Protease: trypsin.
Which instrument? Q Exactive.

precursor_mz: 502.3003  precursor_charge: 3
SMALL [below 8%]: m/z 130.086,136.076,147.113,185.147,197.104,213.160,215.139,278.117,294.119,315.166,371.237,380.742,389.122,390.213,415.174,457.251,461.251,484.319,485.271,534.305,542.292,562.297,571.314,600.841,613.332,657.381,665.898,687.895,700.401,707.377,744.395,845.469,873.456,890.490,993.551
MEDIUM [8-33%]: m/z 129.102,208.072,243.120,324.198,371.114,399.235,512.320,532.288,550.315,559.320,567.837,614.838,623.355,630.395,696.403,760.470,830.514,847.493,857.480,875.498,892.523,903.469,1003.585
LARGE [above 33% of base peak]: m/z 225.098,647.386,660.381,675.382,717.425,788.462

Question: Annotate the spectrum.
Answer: 147.11 y1 | 630.40 y5 | 717.43 y6 | 830.51 y7 | 696.40 y11++ | 399.24 b3 | 512.32 b4 | 675.38 b5 | 788.46 b6 | 875.50 b7 | 1003.59 b8 | 559.32 b9++ | 623.36 b10++ | 129.10 y1-H2O | 130.09 y1-NH3 | 485.27 y4-NH3 | 700.40 y6-NH3 | 687.90 y11-NH3++ | 857.48 b7-H2O | 550.32 b9-H2O++ | 614.84 b10-NH3++ | 215.14 a2 | 371.24 a3 | 647.39 a5 | 760.47 a6 | 562.30 int(ERLY) | 136.08 Y immonium

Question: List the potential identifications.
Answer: LERLYLSKNQLK
Estimated confidence: confident
Close rivals: none found

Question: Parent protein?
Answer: Decorin (Dcn, P28654), residues 126 to 137.

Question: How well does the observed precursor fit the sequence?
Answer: The expected m/z is 502.2997, making the error +1.2 ppm.

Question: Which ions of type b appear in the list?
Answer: b3, b4, b5, b6, b7, b8, b9 and b10.